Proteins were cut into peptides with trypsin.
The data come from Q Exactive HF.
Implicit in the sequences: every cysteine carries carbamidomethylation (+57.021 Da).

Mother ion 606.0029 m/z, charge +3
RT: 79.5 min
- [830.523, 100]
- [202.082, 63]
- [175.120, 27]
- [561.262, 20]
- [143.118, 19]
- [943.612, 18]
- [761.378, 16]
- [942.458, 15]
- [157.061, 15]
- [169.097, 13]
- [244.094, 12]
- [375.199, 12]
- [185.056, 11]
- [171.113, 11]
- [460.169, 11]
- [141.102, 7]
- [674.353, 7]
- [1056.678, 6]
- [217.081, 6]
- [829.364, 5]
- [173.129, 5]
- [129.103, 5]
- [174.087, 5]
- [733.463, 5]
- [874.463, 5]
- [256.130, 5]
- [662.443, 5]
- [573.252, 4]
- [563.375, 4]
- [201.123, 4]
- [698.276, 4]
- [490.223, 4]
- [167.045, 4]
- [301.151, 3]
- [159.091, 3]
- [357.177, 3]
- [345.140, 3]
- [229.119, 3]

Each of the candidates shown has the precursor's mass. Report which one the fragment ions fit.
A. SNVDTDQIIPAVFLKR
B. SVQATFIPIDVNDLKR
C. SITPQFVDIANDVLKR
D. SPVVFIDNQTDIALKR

Answer: A
Matched b and y ions: 9 for A, 1 for B, 3 for C and 1 for D.

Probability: 99%
Interpreted peaks:
- 141.102: internal-PA-CO
- 143.118: internal-AV-CO
- 169.097: internal-PA
- 171.113: internal-AV
- 174.087: a2+
- 175.120: y1+
- 185.056: b2-NH3+
- 202.082: b2+
- 217.081: internal-DT
- 244.094: internal-DQ
- 301.151: b3+
- 345.140: internal-TDQ
- 357.177: internal-DQI
- 460.169: internal-DTDQ
- 563.375: y4+
- 662.443: y5+
- 733.463: y6+
- 830.523: y7+
- 943.612: y8+
- 1056.678: y9+